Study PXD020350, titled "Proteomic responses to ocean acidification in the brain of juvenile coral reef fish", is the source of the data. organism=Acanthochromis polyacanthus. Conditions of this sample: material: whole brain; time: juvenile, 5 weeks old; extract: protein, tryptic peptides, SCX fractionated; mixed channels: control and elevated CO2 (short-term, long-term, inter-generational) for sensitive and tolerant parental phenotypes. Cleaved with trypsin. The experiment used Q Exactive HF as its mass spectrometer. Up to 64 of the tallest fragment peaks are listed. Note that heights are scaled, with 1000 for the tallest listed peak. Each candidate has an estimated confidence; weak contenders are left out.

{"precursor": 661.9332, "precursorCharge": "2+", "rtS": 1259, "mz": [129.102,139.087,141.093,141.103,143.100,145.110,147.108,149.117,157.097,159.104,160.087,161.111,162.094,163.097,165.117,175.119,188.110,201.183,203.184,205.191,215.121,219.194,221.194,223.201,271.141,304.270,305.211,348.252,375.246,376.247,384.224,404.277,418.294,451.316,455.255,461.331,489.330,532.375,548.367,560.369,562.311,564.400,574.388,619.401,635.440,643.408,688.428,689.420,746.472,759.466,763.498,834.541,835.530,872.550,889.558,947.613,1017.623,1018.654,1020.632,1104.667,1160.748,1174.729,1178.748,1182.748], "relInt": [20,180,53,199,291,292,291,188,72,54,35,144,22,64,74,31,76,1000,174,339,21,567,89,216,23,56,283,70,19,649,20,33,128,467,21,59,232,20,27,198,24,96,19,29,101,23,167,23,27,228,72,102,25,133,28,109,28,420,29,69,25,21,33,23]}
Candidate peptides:
* [iTRAQ8plex]-ALAQALK[iTRAQ8plex] - leaning, 70%
* [iTRAQ8plex]-ALAQAIK[iTRAQ8plex] - doubtful, 30%
Mass alone cannot separate the I and L versions.
Observed mass: 1321.852 Da
Ions assigned under the best match: 271.141 [int. AQA], 305.211 [intact tag], 348.252 [a1], 376.247 [b1], 384.224 [int. LAQA], 451.316 [y1], 461.331 [a2], 489.330 [b2], 532.375 [a3], 560.369 [b3], 564.400 [y2], 635.440 [y3], 688.428 [b4], 746.472 [y4-NH3], 759.466 [b5], 763.498 [y4], 834.541 [y5], 872.550 [b6], 947.613 [y6]